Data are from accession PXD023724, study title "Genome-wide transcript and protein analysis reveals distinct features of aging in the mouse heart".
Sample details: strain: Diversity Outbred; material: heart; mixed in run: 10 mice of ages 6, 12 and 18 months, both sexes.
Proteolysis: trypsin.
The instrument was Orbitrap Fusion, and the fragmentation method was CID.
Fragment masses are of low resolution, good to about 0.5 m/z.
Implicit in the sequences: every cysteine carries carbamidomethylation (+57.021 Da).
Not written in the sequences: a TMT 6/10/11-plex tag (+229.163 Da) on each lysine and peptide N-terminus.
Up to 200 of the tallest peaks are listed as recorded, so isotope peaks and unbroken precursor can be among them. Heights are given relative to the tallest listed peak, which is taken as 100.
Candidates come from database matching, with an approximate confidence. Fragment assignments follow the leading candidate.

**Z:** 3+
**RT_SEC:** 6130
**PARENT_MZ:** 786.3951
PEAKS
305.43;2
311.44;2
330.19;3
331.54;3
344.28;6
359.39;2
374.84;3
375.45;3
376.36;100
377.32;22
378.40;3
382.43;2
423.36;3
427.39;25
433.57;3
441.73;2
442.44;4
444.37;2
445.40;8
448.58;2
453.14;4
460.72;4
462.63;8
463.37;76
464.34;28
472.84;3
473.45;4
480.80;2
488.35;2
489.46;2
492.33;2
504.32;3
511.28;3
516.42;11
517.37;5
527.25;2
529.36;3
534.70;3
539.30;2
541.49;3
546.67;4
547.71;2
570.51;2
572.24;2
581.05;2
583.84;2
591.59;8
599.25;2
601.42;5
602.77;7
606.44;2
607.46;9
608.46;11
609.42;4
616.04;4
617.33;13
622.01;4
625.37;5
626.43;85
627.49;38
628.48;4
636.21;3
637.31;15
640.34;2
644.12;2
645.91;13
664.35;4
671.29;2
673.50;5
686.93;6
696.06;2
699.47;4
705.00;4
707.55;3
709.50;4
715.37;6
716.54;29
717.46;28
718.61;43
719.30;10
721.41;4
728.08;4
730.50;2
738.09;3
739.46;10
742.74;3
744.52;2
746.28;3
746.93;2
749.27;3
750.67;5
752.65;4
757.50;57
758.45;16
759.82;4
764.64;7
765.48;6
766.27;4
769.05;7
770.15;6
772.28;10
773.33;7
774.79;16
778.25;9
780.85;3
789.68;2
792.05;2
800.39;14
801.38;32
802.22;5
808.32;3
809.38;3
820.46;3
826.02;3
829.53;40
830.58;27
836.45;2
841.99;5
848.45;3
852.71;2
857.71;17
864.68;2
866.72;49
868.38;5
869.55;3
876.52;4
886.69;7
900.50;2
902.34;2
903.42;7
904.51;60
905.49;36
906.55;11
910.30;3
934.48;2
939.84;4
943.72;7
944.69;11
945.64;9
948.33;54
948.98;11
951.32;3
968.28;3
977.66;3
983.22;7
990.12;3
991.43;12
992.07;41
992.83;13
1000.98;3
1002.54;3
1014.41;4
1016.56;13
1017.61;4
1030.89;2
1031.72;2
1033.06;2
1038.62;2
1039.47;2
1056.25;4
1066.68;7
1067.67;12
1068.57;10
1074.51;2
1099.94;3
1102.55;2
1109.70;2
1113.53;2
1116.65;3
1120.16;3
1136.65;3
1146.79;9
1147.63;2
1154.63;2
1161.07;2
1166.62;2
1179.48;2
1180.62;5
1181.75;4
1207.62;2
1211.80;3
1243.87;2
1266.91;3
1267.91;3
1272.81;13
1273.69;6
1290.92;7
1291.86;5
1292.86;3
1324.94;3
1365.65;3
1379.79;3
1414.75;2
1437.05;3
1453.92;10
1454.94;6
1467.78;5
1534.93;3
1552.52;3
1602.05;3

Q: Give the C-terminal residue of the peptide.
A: Lysine (K)

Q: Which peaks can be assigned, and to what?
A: 376.36 y1 | 463.37 y2 | 626.43 y3 | 757.50 y4 | 904.51 y5 | 1067.67 y6 | 1154.63 y7 | 344.28 b1 | 617.33 b4 | 716.54 b5 | 829.53 b6 | 944.69 b7 | 645.91 b11++ | 801.38 b13++ | 866.72 b14++ | 948.33 b15++ | 991.43 b16++ | 608.46 y3-H2O | 739.46 y4-H2O | 427.39 b2-H2O | 718.61 b12-H2O++ | 857.71 b14-H2O++ | 488.35 a3 | 516.42 b3 or b8++ | 377.32 y1 isotope | 464.34 y2 isotope | 627.49 y3 isotope | 758.45 y4 isotope | 830.58 b6 isotope | 905.49 y5 isotope | 1068.57 y6 isotope

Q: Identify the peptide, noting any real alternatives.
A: NTATVLDSDGSYFMYSK, 99%

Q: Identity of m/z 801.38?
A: m/z: 801.38 | Ion: b13++ | Description: the first 13 residues (NTATVLDSDGSYF), charge 2+

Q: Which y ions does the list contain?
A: y1, y2, y3, y4, y5, y6 and y7.

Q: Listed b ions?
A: b1, b4, b5, b6, b7, b11, b13, b14, b15 and b16.